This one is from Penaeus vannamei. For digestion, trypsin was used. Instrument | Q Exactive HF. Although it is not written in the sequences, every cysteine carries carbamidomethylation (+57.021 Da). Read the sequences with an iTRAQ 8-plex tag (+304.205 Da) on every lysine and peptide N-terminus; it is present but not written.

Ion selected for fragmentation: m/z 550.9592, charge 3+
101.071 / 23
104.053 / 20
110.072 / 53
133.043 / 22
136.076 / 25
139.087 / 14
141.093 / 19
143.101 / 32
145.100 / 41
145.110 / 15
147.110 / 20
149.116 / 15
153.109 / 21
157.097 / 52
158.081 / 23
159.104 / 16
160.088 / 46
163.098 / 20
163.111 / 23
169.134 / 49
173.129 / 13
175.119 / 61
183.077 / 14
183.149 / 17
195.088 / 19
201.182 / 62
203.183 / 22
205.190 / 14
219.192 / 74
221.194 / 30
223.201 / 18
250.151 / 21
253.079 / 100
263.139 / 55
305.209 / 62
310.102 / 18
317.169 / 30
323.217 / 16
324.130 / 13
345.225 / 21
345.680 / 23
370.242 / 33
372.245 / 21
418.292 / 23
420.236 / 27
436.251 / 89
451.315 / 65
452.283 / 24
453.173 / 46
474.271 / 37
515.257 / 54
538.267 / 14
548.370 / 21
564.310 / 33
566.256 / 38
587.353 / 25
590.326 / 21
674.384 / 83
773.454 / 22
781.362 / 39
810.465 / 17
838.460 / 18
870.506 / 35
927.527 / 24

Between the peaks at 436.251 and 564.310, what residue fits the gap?
Observed 128.059, residue mass 128.059, matched to glutamine (Q).

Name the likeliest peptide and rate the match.
MQCGPVSLEAVR
Confidence in the match: 99%
Not ruled out: none found

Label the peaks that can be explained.
175.119: y1
345.225: y3
474.271: y4
587.353: y5
674.384: y6
773.454: y7
870.506: y8
927.527: y9
436.251: b1
564.310: b2
781.362: b4
101.071: Imm-Q
104.053: Imm-M
133.043: Imm-C(cam)